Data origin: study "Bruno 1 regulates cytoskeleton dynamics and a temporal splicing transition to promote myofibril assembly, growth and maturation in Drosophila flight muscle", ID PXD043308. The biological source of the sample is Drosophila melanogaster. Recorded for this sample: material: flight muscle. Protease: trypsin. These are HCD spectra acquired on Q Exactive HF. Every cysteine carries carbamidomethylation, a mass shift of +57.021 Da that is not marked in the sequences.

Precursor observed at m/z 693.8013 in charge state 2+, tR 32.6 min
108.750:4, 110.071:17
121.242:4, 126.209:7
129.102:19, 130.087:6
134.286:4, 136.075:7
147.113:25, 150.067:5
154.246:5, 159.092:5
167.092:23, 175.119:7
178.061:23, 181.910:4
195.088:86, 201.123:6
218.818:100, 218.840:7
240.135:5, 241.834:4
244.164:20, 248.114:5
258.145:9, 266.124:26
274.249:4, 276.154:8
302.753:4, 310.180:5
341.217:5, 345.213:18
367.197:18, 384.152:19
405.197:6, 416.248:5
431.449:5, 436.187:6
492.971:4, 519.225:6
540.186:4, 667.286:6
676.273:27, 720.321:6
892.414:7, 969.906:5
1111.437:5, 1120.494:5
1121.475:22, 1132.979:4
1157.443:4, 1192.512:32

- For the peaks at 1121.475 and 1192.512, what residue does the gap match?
  The step is 71.037; alanine (A) has residue mass 71.037 and matches it.

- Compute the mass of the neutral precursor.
  With 1.00728 as the proton mass, (m/z − 1.00728) × 2 = 1385.588 Da.

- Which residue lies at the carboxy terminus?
  K = lysine.

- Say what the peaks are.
  147.113 (y1), 276.154 (y2), 405.197 (y3), 720.321 (y5), 892.414 (y7), 1121.475 (y10), 1192.512 (y11), 195.088 (b2), 266.124 (b3), 667.286 (b8), 1111.437 (b11), 129.102 (y1-H2O), 130.087 (y1-NH3), 258.145 (y2-H2O), 248.114 (b3-H2O), 167.092 (a2), 110.071 (immonium H), 159.092 (immonium W)

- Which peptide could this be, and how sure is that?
  GHAGGDTAWEEEK
Probability: 99%

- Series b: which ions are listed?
  b2, b3, b8 and b11.

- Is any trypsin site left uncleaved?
  No site was missed.

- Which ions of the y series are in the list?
  y1, y2, y3, y5, y7, y10 and y11.